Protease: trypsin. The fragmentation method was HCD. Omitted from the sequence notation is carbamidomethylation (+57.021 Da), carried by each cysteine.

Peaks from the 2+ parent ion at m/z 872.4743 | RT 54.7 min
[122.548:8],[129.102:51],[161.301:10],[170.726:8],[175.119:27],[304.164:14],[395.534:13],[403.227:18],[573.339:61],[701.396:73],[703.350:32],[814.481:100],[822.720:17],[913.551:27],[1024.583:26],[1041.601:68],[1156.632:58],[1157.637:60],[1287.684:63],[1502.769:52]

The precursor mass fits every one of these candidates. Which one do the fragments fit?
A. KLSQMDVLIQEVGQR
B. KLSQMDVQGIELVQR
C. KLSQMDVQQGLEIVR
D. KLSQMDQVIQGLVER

The peptide is KLSQMDQVIQGLVER (D).

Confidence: confident
Annotation: 814.481 y(7) | 701.396 y(6) | 1041.601 y(9) | 1287.684 y(11) | 573.339 y(5) | 1157.637 y(10) 13C | 1156.632 y(10) | 1502.769 y(13) | 703.350 b(6) | 913.551 y(8) | 175.119 y(1) | 1024.583 y(9)-NH3 | 403.227 y(3) | 304.164 y(2)